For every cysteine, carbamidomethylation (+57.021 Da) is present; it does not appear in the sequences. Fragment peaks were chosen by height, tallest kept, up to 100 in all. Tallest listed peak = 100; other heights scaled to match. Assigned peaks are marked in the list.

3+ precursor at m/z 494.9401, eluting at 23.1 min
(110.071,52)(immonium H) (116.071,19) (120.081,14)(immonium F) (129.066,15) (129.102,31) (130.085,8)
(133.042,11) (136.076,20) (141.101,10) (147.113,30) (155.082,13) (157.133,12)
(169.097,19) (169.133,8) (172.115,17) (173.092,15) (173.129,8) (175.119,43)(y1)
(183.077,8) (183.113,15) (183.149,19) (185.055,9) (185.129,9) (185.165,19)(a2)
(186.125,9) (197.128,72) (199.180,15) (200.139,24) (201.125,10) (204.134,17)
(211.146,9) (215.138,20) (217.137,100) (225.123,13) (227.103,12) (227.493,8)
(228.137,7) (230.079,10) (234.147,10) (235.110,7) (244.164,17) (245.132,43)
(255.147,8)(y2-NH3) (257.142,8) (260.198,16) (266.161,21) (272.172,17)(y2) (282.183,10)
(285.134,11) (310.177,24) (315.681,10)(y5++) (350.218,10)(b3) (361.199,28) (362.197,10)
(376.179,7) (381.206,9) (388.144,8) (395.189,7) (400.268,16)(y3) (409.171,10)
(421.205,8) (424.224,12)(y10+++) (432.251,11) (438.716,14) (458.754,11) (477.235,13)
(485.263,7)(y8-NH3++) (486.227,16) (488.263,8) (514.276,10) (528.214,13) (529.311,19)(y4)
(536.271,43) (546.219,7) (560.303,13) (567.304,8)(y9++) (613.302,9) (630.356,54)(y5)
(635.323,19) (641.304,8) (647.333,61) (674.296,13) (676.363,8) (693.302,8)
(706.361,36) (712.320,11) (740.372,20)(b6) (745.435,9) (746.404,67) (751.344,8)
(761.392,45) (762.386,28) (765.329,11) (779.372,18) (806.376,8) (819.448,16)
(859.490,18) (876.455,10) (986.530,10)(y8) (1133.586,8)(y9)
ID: VLHFNEITEKPR
Confidence: near certain
PTMs: none
Error: -0.4 ppm
Backbone bonds with an ion: 9 of 11
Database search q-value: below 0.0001
Residues the ladder does not order: V1-L2, N5-E6

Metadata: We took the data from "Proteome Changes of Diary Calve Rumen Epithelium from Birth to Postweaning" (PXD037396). Derived from Bos taurus. Conditions of this sample: strain: Holstein; material: rumen epithelium. The digest was prepared with trypsin. Peptides were fragmented with HCD and the spectra were recorded on Q Exactive HF.